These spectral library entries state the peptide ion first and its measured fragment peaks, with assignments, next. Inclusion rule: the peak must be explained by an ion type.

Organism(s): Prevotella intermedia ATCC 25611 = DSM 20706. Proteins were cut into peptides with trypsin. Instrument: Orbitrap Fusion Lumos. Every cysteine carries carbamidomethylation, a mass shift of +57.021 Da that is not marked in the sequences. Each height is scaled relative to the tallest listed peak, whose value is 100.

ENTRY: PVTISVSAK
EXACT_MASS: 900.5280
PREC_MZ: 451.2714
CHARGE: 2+
mass      I(rel)    ion
84.08     14        imm(K-NH3)
86.10     37        imm(L/I)
129.10    33        y1-H2O
130.09    10        y1-NH3
147.11    16        y1
169.13    100       a2
197.13    32        b2
201.12    6         y2-NH3
218.15    9         y2
298.18    14        b3
305.18    36        y3
401.24    5         internal-VTIS
404.25    8         y4
491.28    23        y5
604.37    10        y6
705.42    73        y7
804.48    31        y8
Est. probability: 0.99

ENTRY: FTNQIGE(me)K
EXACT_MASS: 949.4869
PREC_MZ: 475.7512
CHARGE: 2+
mass      I(rel)    ion
84.08     3         imm(K-NH3)
86.10     4         imm(L/I)
87.06     4         imm(N)
120.08    100       imm(F)
129.10    9         y1-H2O
130.09    4         y1-NH3
147.11    12        y1
173.09    1         internal-GE(me)-CO
201.09    1         internal-GE(me)
216.10    2         internal-TN
221.13    31        a2
231.11    3         b2-H2O
243.11    11        internal-NQ
249.12    9         b2
272.16    1         y2-H2O
290.17    3         y2
329.18    2         y3-H2O
344.16    5         internal-TNQ
347.19    25        y3
356.19    3         internal-NQI
413.22    2         internal-NQIG
460.28    16        y4
466.74    2         precursor-H2O 2+
491.22    2         b4
570.32    2         y5-H2O
571.31    6         y5-NH3
588.34    5         y5
685.35    5         y6-NH3
702.38    35        y6
785.41    3         y7-H2O
786.41    4         y7-NH3
803.43    31        y7
Est. probability: 0.90

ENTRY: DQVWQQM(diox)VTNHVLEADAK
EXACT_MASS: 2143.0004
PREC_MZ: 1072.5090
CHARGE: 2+
mass      I(rel)    ion
129.10    8         y1-H2O
130.09    4         y1-NH3
147.11    9         y1
159.09    11        imm(W)
218.15    28        y2
226.08    4         b2-H2O
227.07    9         b2-NH3
244.09    100       b2
257.12    3         internal-QQ
286.16    6         internal-VW
315.15    8         internal-WQ
333.18    12        y3
343.16    51        b3
404.21    17        y4
452.22    4         internal-VTNH
515.24    3         y5-H2O
529.24    11        b4
533.26    14        y5
646.34    21        y6
657.30    4         b5
745.41    12        y7
799.88    7         y14-NH3 2+
882.47    13        y8
892.92    4         y15-NH3 2+
901.43    9         y15 2+
996.51    8         y9
1097.55   15        y10
1196.62   9         y11
1359.65   12        y12
1381.60   5         b11-H2O
1399.61   7         b11
1469.69   7         y13-H2O
1470.68   16        y13-NH3
1487.71   13        y13
1598.74   10        y14-NH3
1611.74   3         b13
1615.76   7         y14
1801.84   7         y15
Est. probability: 0.90